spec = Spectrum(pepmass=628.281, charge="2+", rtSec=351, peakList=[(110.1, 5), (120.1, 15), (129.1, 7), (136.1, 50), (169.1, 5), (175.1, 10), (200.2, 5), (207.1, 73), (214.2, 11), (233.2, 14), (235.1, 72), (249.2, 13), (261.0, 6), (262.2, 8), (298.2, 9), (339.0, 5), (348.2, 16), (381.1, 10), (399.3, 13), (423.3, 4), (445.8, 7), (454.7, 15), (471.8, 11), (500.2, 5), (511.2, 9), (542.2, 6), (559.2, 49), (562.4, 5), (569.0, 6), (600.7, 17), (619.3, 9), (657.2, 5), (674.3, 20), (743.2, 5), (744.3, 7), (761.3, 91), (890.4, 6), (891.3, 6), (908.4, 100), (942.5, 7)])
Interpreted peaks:
m/z 110.1: Imm-H
m/z 120.1: Imm-F
m/z 136.1: Imm-Y
m/z 175.1: y1
m/z 207.1: a2
m/z 235.1: b2
m/z 262.2: y2
m/z 348.2: b3
m/z 381.1: y6^2+ or y3-H2O
m/z 399.3: y3
m/z 445.8: y7-H2O^2+
m/z 454.7: y7^2+
m/z 511.2: y8^2+
m/z 542.2: y4-NH3
m/z 559.2: y4
m/z 619.3: precursor-H2O^2+
m/z 657.2: y5-NH3
m/z 674.3: y5
m/z 744.3: y6-NH3
m/z 761.3: y6
m/z 890.4: y7-H2O
m/z 908.4: y7
Plausible peptides:
- AYIFSDC[Carbamidomethyl]HSR (confident)
Modifications: carbamidomethylation on C7; Chemical formula: C54H78N16O17S; Monoisotopic mass: 1254.5452 Da; Backbone bonds with an ion: 8 of 9; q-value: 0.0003; Observed mass: 1254.547 Da; Residues whose order the peaks leave open: A1-Y2

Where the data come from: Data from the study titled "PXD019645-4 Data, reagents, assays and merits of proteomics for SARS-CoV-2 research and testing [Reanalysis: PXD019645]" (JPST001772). The digesting enzyme was trypsin. Note that the instrument was Orbitrap Fusion Lumos. Fragment m/z values are accurate only to about 0.5.